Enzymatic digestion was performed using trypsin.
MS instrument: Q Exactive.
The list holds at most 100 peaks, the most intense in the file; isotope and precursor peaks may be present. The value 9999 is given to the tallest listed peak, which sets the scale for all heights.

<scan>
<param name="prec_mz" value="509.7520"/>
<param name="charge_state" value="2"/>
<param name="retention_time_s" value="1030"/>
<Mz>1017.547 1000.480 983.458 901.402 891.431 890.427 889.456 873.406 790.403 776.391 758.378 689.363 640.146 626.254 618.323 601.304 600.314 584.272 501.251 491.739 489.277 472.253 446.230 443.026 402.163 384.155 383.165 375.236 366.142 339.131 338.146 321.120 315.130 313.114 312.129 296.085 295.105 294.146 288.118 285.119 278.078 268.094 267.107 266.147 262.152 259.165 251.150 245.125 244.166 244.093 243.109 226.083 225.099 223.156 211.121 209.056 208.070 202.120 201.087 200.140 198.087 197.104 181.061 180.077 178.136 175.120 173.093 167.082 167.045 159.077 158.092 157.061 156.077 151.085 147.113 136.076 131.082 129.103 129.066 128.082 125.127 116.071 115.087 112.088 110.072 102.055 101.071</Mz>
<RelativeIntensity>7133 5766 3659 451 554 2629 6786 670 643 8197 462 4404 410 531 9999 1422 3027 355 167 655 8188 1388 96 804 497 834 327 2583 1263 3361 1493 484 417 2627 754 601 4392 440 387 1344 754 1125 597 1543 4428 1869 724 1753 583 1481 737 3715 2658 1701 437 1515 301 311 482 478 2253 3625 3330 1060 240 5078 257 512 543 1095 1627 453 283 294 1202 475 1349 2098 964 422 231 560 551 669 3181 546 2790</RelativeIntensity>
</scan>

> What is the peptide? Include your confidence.
QNSAENISR
Certainty: firm, 99%

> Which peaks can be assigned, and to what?
101.071 a1, 102.055 imm. E, 112.088 imm. R-NH3, 131.082 internal SA-CO, 158.092 y1-NH3, 159.077 internal SA, 173.093 internal AE-CO, 175.120 y1, 201.087 internal AE, 225.099 b2-H2O, 226.083 b2-NH3, 243.109 b2, 244.093 internal EN, 245.125 y2-NH3, 262.152 y2, 288.118 internal SAE, 312.129 b3-H2O, 313.114 b3-NH3, 315.130 internal AEN, 375.236 y3, 383.165 b4-H2O, 384.155 b4-NH3, 402.163 internal NSAE, 472.253 y4-NH3, 489.277 y4, 600.314 y5-H2O, 618.323 y5, 626.254 b6-H2O, 689.363 y6, 758.378 y7-H2O, 776.391 y7, 873.406 y8-NH3

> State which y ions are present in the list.
y1, y2, y3, y4, y5, y6 and y7.

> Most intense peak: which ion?
The m/z 618.323 peak is y5, meaning the last 5 residues (ENISR), charge 1+.

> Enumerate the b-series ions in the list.
b2.